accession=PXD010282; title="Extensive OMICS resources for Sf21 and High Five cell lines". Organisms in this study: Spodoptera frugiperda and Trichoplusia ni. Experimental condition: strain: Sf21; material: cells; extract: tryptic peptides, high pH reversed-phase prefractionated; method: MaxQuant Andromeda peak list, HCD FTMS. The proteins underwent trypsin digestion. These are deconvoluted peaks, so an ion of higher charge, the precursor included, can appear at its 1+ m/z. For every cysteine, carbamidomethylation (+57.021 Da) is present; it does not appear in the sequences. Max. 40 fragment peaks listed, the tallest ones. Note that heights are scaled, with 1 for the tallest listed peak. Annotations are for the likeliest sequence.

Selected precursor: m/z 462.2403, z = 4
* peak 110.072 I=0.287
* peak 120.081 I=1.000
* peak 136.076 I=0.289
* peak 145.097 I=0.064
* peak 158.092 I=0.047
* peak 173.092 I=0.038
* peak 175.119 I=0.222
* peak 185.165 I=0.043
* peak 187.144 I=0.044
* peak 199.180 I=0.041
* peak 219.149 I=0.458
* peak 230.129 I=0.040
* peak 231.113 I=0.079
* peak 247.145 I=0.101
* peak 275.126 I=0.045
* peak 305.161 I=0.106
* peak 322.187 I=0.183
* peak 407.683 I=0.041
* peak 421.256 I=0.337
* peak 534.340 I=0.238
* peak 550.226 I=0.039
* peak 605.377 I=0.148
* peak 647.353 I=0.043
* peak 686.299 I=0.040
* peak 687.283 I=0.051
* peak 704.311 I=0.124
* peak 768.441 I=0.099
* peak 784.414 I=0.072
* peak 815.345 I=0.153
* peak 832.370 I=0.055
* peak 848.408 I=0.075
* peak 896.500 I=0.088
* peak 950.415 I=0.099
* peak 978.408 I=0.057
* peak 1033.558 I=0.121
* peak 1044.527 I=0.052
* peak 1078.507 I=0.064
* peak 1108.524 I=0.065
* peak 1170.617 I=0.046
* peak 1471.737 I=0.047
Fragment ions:
ion	m/z
y1 +R	175.119
y2 +F	322.187
y3 +V	421.256
y4 +I	534.340
y5 +A	605.377
y6 +Y	768.441
y7 +Q	896.500
y8 +H	1033.558
y9 +H	1170.617
y12 +SDV	1471.737
b2 +FV	247.145
b9	1078.507
y1-NH3	158.092
y2-NH3	305.161
a2	219.149
int. HH	275.126
H immonium	110.072
F immonium	120.081
Y immonium	136.076
Hits:
1. FVQSDVHHQYAIVFR, very strong
Calculated mass: 1844.9322 Da
Precursor mass error: -0.1 ppm
Intensity explained: 75%
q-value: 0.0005
Measured neutral mass: 1844.932 Da
Order not fixed by the main ion series: F1-V2, S4-V6